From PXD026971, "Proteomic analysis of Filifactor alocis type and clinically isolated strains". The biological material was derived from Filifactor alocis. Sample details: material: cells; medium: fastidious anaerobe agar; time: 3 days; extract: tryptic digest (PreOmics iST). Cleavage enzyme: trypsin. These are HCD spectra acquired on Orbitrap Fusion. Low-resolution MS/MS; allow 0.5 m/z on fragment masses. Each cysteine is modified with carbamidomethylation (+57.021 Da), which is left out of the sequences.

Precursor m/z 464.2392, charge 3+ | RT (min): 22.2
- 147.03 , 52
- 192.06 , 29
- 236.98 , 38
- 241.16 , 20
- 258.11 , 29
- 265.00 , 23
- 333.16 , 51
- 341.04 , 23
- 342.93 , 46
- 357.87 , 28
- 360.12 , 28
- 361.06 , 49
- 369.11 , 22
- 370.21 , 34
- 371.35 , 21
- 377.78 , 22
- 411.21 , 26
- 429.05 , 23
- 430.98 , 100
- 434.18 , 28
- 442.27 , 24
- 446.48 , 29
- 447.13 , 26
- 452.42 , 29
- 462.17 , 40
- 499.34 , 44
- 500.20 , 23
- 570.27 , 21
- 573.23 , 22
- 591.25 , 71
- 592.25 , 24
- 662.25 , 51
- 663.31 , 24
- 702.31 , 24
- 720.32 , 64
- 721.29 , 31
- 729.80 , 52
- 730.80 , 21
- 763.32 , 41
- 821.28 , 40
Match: KIQEATEEESVK - secure, 99%
Modified residues: none | Molecular formula: C58H99N15O24 | Calculated mass: 1389.6987 Da | Matched intensity: 45% | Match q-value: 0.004 | From protein: Electron transfer flavoprotein small subunit (HMPREF0389_01597, D6GU07) | Residues: 238-249 | Taxon: Filifactor alocis | Measured neutral mass: 1389.696 Da | Residues the ladder does not order: K1-Q3, S10-V11
Annotation:
147.03	y1
333.16	y3
361.06	y6(2+)
370.21	b3
411.21	y7(2+)
446.48	y8(2+)
462.17	y4
499.34	b4
570.27	b5
573.23	b10(2+) or y5-18
591.25	y5
592.25	y5 isotope
702.31	y6-18
720.32	y6
721.29	y6 isotope
821.28	y7